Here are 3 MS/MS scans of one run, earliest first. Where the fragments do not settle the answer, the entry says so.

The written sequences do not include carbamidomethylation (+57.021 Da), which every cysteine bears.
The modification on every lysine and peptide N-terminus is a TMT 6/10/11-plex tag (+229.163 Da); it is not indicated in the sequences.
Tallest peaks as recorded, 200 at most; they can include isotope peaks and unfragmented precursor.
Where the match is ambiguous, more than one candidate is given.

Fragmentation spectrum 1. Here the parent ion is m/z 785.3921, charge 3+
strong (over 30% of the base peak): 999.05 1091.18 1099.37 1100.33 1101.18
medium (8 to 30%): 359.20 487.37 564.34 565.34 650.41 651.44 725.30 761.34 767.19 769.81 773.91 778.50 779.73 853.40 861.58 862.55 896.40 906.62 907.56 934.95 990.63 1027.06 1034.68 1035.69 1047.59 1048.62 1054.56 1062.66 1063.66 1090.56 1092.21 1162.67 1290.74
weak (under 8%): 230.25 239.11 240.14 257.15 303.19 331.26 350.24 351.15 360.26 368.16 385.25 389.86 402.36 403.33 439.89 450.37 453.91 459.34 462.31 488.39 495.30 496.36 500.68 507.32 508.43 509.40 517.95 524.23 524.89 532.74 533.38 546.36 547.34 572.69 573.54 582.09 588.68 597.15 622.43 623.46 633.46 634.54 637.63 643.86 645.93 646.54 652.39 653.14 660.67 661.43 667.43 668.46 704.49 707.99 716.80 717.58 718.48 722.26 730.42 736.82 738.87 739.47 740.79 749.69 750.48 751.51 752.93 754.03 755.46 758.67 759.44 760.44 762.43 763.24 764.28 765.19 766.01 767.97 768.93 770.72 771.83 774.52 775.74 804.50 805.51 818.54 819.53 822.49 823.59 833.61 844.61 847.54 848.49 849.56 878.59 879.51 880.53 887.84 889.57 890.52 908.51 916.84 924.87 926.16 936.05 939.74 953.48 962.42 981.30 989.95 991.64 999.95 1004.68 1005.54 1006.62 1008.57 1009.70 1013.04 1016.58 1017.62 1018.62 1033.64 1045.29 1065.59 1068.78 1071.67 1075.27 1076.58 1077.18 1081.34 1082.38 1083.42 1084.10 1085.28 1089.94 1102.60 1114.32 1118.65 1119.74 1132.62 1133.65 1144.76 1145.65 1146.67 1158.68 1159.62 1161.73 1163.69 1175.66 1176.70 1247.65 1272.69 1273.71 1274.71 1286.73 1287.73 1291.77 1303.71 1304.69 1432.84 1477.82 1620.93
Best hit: EQYQQQQQWGSR[Methyl]GGFAGR
Probability correct: 85%
Cleavages seen: 14 of 17
Organism: Homo sapiens
Stretches of unproven order: G10-R12, A16-G17
Identified fragments: 303.19 y3, 331.26 a1, 359.20 b1, 360.26 b1 isotope, 439.89 y9^2+, 450.37 y4, 459.34 a2, 487.37 b2, 488.39 b2 isotope, 507.32 y5, 564.34 y6, 565.34 y6 isotope, 622.43 a3, 650.41 b3, 651.44 b3 isotope, 725.30 y13^2+, 778.50 b4, 804.50 y8-NH3, 805.51 y8-NH3 isotope, 853.40 y15^2+, 878.59 y9, 896.40 b12^2+, 906.62 b5, 907.56 b5 isotope, 934.95 y16^2+, 1016.58 b6-H2O, 1034.68 b6, 1035.69 b6 isotope, 1047.59 y10-NH3, 1090.56 b17^2+, 1145.65 b7-NH3, 1146.67 b7-NH3 isotope, 1162.67 b7, 1163.69 b7 isotope, 1272.69 b8-H2O, 1273.71 b8-NH3, 1274.71 b8-NH3 isotope, 1290.74 b8, 1291.77 b8 isotope

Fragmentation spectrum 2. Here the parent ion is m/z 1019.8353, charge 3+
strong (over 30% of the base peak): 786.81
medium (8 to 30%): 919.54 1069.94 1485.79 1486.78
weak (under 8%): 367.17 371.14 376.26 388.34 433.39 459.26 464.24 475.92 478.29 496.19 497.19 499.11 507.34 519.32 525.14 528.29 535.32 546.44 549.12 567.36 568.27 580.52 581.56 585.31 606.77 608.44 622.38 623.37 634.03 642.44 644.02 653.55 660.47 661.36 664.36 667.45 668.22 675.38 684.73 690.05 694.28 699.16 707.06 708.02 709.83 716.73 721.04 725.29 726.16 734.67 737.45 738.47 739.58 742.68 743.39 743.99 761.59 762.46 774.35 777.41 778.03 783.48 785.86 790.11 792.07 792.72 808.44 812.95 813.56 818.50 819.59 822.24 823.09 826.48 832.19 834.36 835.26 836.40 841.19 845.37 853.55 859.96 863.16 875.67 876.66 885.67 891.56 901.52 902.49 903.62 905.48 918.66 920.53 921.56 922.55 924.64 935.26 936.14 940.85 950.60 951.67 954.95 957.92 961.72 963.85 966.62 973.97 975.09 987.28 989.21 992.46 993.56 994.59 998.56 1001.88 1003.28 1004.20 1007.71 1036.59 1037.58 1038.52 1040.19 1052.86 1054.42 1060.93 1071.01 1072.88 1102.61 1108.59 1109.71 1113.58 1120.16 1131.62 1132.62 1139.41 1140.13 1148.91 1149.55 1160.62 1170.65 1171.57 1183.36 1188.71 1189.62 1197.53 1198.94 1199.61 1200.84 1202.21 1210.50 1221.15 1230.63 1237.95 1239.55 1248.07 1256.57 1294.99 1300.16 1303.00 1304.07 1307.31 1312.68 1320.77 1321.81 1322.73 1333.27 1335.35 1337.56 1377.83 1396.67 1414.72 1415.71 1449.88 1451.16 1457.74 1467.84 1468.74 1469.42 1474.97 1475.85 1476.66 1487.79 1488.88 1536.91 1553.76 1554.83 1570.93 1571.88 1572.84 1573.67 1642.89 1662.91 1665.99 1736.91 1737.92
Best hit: SAASNTGTPDGPEAPPGPDASPDASFGK at M+1
Probability correct: 90%
Cleavages seen: 5 of 27
Organism: Homo sapiens
Stretches of unproven order: S1-T8, P9-D10, G11-E13, P15-S21, P22-K28
Identified fragments: 734.67 b14-H2O^2+, 786.81 y14^2+, 822.24 y15^2+, 919.54 b8, 920.53 b8 isotope, 950.60 y7, 951.67 y7 isotope, 963.85 y18^2+, 1069.94 y20^2+, 1414.72 b13, 1415.71 b13 isotope, 1468.74 b14-NH3, 1485.79 b14, 1486.78 b14 isotope, 1571.88 y14, 1572.84 y14 isotope

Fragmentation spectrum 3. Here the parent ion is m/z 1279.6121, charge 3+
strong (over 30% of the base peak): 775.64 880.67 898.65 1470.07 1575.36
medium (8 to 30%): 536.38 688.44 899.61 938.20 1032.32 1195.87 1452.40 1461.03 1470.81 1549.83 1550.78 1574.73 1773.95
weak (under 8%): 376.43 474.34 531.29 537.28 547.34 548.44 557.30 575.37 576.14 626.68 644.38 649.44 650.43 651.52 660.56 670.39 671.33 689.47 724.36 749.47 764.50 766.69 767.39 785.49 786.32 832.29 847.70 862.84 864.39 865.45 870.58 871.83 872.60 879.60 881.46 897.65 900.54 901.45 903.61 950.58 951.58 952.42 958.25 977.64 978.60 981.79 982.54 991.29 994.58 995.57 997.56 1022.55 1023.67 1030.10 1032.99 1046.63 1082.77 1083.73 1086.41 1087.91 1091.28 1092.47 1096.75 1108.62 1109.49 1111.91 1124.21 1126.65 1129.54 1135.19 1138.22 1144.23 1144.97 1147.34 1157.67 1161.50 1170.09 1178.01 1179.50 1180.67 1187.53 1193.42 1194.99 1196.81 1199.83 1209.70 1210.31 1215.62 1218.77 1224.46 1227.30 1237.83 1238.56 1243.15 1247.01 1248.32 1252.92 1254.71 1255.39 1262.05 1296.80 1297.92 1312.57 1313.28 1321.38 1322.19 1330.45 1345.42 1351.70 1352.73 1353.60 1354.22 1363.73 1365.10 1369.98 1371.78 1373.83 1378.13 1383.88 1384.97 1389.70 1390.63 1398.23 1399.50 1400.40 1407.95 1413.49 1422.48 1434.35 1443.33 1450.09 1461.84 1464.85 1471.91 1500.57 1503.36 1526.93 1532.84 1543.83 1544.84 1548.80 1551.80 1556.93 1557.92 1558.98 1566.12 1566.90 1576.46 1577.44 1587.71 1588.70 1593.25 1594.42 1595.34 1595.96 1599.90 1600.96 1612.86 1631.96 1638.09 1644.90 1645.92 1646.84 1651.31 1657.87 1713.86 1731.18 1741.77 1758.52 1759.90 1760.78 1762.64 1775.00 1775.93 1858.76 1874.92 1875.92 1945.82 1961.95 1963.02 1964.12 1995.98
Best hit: EDTIPIPSLTSCTETSDPLPTN[Deamidated]ENDDDICK
Probability correct: 55%
Not ruled out: EDTIPIPSLTSCTETSDPLPTNENDDDICK at M+1 (prob. 25%); EDTIPIPSLTSCTETSDPLPTNEN[Deamidated]DDDICK (prob. 10%)
A deamidated peptide is hard to tell from a heavier isotope of the unmodified one.
Organism: Homo sapiens
Identified fragments, taking the likeliest candidate: 474.34 b2, 536.38 y2, 537.28 y2 isotope, 575.37 b3, 649.44 y3, 650.43 y3 isotope, 670.39 b4-H2O, 688.44 b4, 689.47 b4 isotope, 764.50 y4, 775.64 y11^2+, 785.49 b5, 786.32 b5 isotope, 870.58 a6, 879.60 y5, 880.67 b6-H2O, 898.65 b6, 899.61 b6 isotope, 938.20 b15^2+, 994.58 y6, 995.57 y6 isotope, 1032.32 y16^2+, 1082.77 b8, 1083.73 b8 isotope, 1108.62 y7, 1109.49 y7 isotope, 1144.23 b19^2+, 1195.87 b9, 1196.81 b9 isotope, 1296.80 b10, 1297.92 b10 isotope, 1378.13 y22^2+, 1470.07 y24^2+, 1543.83 b12, 1544.84 b12 isotope, 1550.78 y11, 1551.80 y11 isotope, 1575.36 y26^2+, 1631.96 y27^2+, 1644.90 b13, 1651.31 b28^2+, 1773.95 b14, 1775.00 b14 isotope, 1874.92 b15, 1961.95 b16, 1963.02 y15, 1964.12 y15 isotope

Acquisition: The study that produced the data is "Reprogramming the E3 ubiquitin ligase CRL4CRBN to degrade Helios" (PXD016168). Origin (species): Homo sapiens. Sample details: run type: fraction series; strain: Jurkat; material: cells; health: T-cell acute lymphoblastic leukemia cell line; time: 4 hours; tmt channels: vehicle (DMSO) x3, ALV1 1 µM, ALV2 1 µM; fraction: 20. Proteolytic enzyme: trypsin. Which instrument and fragmentation? Orbitrap Fusion Lumos and CID. Fragment m/z values are accurate only to about 0.5.